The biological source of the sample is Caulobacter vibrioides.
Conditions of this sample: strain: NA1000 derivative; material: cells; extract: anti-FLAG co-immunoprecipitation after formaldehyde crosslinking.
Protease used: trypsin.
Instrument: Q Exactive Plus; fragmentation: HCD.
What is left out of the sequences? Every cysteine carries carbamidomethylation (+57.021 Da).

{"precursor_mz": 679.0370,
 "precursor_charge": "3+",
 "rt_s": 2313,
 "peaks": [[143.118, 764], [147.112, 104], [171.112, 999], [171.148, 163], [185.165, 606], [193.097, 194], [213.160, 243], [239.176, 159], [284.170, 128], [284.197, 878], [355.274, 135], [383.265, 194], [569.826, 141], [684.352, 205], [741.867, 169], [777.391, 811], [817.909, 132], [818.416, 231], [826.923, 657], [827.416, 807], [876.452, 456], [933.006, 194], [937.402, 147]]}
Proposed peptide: AVLVVADNDNALLRDATHK
Est. probability: 99%
PTMs: none
Formula: C87H147N27O29
Theoretical neutral mass: 2034.0858 Da
Mass error: +1.7 ppm
Matched intensity: 81%
Bond coverage: 9 of 18
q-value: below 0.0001
Protein match: Electron transfer flavoprotein subunit alpha (CCNA_00763, A0A0H3C7R1)
Position in protein: 2-20
Species: Caulobacter vibrioides
Precursor neutral mass: 2034.089 Da
Stretches of unproven order: A1-V2, N8-D9, N10-T17
Assigned peaks:
mz,ion
143.118,a2
147.112,y1
171.112,b2
185.165,internal-VL-CO
213.160,internal-VL
284.170,y2
284.197,b3
383.265,b4
569.826,y10^2+
684.352,y12^2+
741.867,y13^2+
777.391,y14^2+
817.909,y15-H2O^2+
818.416,y15-NH3^2+
826.923,y15^2+
876.452,b17^2+
933.006,y17^2+